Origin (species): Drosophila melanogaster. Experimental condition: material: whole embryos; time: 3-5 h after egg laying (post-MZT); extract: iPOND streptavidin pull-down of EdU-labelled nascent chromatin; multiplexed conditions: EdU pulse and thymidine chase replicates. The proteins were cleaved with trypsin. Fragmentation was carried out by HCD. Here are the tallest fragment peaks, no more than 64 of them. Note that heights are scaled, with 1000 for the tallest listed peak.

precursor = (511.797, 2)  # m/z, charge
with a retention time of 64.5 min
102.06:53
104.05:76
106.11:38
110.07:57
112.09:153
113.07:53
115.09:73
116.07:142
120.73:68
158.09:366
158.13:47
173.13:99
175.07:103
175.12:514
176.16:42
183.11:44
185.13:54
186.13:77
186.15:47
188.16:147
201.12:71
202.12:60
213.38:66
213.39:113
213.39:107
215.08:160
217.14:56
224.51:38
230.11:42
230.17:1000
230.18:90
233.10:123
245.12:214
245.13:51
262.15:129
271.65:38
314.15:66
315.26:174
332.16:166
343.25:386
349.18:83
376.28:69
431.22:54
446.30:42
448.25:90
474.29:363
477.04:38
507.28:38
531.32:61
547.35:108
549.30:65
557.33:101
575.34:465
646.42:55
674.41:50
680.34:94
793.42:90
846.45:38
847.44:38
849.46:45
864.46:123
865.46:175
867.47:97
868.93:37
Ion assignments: whole tag (230.17); y1 (175.12); b3 (575.34); b1 (343.25); y1-NH3 (158.09); b2 (474.29); y2-NH3 (245.12); a1 (315.26); y3-NH3 (332.16); int. MT-H2O (215.08); imm R-NH3 (112.09); y2 (262.15); int. MT (233.10); a3 (547.35); int. SS (175.07); b3-H2O (557.33); int. TV-CO (173.13); y6 (680.34); y4 (448.25); y3 (349.18); imm M (104.05); int. TV (201.12); y5 (549.30); a4 (646.42); y4-NH3 (431.22); b4 (674.41); int. TV-H2O (183.11); a2 (446.30)
Peptide call: [TMT6plex]-LMTVSSR (secure)
Mods: a TMT 6/10/11-plex tag on the N-terminus
Calculated monoisotopic mass: 1021.5793 Da
Share of listed intensity explained: 68%
Cleavages seen: 6 of 6
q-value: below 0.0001
Organism: Drosophila melanogaster
Residues the ladder does not order: none